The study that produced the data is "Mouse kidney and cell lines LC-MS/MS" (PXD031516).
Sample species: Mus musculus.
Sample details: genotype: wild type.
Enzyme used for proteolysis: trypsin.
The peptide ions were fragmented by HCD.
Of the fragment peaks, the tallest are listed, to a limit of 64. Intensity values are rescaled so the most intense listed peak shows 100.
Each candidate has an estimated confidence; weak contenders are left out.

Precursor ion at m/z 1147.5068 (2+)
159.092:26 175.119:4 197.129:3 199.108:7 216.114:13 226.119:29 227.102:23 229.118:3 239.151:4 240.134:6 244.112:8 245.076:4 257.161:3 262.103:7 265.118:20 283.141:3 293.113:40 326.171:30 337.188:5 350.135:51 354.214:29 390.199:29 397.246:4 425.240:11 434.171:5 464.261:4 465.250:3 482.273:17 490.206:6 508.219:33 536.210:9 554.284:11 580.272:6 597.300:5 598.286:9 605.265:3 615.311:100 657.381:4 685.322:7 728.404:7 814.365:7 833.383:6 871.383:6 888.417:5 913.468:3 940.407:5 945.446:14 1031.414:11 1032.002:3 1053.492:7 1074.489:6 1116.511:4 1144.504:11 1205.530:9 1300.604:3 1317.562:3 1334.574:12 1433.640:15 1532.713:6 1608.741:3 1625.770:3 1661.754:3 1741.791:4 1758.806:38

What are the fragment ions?
y2 +QD (262.10) | y3 +K (390.20) | y5 +PQ (615.31) | y7 +C[Carbamidomethyl]I (888.42) | y8 +G (945.45) | y9 +E (1074.49) | y10 +M (1205.53) | y11 +E (1334.57) | y12 +V (1433.64) | y13 +V (1532.71) | y14 +E (1661.75) | y15 +P (1758.81) | b2 +YE (293.11) | b3 +G (350.14) | b4 +W (536.21) | y2-NH3 (245.08) | y5-H2O (597.30) | y5-NH3 (598.29) | y15-NH3 (1741.79) | a2 (265.12) | a4 (508.22) | int PE-CO (199.11) | int PQ (226.12) | int PE (227.10) | int EV (229.12) | int QK (257.16) | int PEV (326.17) | int PQK (354.21) | int PEVV (425.24) | int PQKQ (482.27) | int PEVVE (554.28) | int PEVVEM (685.32) | imm W (159.09)

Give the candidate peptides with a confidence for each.
YEGWPEVVEMEGC[Carbamidomethyl]IPQKQD
Certainty: almost certain